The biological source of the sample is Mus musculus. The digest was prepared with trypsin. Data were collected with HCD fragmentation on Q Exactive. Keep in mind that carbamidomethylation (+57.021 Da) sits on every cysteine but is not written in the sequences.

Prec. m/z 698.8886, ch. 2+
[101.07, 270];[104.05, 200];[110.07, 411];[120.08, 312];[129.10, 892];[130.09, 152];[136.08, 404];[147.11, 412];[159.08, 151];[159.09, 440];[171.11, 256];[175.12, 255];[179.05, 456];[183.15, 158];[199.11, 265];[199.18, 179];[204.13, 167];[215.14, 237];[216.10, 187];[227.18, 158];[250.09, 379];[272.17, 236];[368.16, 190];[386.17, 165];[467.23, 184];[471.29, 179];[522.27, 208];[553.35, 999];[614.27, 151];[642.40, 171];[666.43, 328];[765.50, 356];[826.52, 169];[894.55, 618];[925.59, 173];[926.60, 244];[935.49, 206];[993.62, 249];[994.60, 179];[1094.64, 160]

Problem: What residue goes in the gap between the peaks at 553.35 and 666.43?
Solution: The gap is 113.08, which matches leucine or isoleucine (L/I), residue mass 113.08.

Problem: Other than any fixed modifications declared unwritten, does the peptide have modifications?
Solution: The answer is no.

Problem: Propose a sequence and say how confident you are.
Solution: TGGSTVEVIPALPR - probable, 90%

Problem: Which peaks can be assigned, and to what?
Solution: b2 at 159.08 | y1 at 175.12 | b3 at 216.10 | y2 at 272.17 | b5-H2O at 386.17 | y5 at 553.35 | y6 at 666.43 | y7 at 765.50